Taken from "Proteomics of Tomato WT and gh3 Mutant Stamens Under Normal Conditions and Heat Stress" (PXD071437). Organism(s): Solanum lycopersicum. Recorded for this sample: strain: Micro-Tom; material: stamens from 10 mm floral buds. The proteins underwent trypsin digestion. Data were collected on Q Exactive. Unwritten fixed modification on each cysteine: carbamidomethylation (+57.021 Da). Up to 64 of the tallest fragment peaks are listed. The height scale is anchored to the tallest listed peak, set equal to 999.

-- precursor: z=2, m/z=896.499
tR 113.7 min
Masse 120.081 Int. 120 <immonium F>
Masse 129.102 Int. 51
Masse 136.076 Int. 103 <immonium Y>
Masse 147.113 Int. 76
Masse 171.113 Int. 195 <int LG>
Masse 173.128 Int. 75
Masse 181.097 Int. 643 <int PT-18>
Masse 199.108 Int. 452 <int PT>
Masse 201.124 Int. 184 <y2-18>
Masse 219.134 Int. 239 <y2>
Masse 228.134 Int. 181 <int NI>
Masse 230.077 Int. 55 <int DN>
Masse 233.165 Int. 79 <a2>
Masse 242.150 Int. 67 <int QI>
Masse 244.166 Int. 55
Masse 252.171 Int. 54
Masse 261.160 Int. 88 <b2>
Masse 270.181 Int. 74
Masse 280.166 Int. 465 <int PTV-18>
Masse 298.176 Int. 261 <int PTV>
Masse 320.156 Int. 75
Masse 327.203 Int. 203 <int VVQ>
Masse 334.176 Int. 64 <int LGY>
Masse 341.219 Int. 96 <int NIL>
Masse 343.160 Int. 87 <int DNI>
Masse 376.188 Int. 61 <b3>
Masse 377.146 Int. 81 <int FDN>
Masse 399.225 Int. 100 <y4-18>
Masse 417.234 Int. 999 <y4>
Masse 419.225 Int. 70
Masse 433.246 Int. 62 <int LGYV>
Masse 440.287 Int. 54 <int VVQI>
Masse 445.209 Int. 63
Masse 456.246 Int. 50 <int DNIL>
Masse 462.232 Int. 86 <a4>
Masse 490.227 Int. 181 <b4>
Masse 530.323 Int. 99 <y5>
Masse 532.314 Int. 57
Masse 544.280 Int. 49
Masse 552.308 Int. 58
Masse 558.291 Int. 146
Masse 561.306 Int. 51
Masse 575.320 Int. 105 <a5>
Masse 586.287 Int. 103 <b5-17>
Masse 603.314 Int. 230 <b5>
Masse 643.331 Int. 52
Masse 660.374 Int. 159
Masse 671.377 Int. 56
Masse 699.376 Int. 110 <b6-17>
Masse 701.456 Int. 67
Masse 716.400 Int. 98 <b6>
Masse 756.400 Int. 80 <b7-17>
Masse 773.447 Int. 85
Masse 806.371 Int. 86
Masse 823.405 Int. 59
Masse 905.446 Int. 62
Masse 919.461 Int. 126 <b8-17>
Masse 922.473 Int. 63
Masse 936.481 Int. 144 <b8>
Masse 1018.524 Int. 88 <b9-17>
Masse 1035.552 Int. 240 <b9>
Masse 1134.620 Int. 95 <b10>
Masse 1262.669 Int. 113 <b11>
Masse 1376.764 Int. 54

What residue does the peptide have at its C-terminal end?
T, threonine.

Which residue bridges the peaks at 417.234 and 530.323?
The match is leucine or isoleucine (L/I): gap 113.089, residue mass 113.084.

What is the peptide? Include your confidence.
LFDNILGYVVQIPTVT
Reliability: 99%
Alternative assignments: none in contention

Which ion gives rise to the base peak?
The ion observed at m/z 417.234 is y4. It represents the last 4 residues (PTVT), charge 1+.

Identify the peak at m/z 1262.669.
The signal at m/z 1262.669 corresponds to b11, namely the first 11 residues (LFDNILGYVVQ), charge 1+.

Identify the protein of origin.
Wound-induced proteinase inhibitor 1 (LOC101247257, A0A3Q7J2Q4), residues 96 to 111.